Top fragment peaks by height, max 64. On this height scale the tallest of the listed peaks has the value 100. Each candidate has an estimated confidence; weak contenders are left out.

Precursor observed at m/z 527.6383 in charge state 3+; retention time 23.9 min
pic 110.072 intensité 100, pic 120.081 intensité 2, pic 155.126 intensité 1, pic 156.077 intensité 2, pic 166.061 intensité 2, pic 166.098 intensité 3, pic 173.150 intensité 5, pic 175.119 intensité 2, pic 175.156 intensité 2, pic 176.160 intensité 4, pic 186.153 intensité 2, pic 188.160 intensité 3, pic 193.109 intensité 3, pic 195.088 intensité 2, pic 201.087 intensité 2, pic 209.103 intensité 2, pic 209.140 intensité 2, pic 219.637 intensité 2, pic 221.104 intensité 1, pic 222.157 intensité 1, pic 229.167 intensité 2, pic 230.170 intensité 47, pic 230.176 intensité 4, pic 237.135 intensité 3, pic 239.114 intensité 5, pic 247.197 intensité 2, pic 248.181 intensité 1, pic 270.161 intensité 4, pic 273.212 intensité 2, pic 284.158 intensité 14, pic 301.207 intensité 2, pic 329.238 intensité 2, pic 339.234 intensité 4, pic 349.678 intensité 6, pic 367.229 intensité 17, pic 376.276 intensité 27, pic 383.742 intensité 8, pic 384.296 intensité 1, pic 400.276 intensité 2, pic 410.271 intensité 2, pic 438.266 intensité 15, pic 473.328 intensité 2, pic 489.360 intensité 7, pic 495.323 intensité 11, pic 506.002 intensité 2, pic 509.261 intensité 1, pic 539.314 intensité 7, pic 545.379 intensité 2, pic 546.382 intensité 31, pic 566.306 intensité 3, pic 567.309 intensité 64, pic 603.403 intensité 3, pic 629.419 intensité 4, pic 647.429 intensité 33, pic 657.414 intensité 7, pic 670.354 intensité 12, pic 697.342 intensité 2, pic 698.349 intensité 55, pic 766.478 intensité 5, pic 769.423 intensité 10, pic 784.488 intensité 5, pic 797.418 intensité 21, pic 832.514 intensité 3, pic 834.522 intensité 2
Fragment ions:
110.072: imm H
567.309: b3
698.349: b4
230.170: intact tag
647.429: y4
546.382: y3
376.276: y1
797.418: b5
367.229: b1
438.266: b2
284.158: b3^2
670.354: a4
769.423: a5
383.742: y5-H2O^2
489.360: y2
539.314: a3
349.678: b4^2
784.488: y5
766.478: y5-H2O
239.114: int HT
339.234: a1
629.419: y4-H2O
237.135: int VH
410.271: a2
201.087: int AE
209.140: int VH-CO
219.637: b2^2
221.104: int HT-H2O
509.261: b7-H2O^2
First choice: [+229.1629]-HAEMVHTGLK[+229.1629] - 0.99
Elemental formula: C64[13C]8H119N17[15N]2O18S; Calculated monoisotopic mass: 1579.8910 Da; Mass error: +1.3 ppm; Explained intensity: 84%; Protein match: Adenylyl cyclase-associated protein 1 (CAP1, Q01518); Residues: 72-81

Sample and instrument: This sample is of Homo sapiens origin. Sample details: run type: fraction series; material: cells; fraction: 7. The peptides result from digestion with trypsin. Instrument used: Q Exactive HF. Fragmentation used: HCD.